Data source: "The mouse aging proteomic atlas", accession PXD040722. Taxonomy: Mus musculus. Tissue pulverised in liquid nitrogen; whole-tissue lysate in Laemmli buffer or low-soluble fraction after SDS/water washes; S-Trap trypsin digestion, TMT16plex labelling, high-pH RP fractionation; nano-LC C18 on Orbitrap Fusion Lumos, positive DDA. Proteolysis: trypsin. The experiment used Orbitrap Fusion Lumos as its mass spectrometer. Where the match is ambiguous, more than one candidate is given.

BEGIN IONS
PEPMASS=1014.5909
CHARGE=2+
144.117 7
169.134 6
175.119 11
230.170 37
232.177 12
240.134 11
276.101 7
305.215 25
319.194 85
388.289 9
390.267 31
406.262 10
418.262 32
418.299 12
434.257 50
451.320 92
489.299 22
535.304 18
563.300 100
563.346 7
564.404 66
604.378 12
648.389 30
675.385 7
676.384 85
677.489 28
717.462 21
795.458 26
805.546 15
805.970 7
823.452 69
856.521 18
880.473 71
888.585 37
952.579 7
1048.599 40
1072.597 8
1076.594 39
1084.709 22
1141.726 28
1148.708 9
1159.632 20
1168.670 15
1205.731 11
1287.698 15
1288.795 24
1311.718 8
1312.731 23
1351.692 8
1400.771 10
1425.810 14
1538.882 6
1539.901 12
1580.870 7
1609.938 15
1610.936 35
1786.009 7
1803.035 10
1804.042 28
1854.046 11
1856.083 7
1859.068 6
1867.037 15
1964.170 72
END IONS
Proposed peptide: [TMTpro]-EEIFGPVM[Oxidation]QILK[TMTpro], probability 99%
Modified residues: a TMTpro tag on the N-terminus, oxidation on M8 and a TMTpro tag on K12 | Monoisotopic mass: 2027.1622 Da | Precursor mass error: +2.5 ppm | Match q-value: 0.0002 | Organism: Mus musculus | Residues whose order the peaks leave open: P6-V7
Peaks accounted for: internal-M[Oxidation]Q (276.101); intact tag (305.215); a(1) (406.262); b(1) (434.257); y(1) (451.320); a(2) (535.304); b(2) (563.300); y(2) (564.404); a(3) (648.389); b(3) (676.384); y(3) (677.489); a(4) (795.458); y(4) (805.546); b(4) (823.452); b(5) (880.473); y(5)-CH4SO (888.585); y(5) (952.579); a(7) (1048.599); b(7) (1076.594); y(7)-CH4SO (1084.709); y(8)-CH4SO (1141.726); y(7) (1148.708); b(8)-CH4SO (1159.632); y(8) (1205.731); b(9)-CH4SO (1287.698); y(9)-CH4SO (1288.795); b(9) (1351.692); b(10)-CH4SO (1400.771)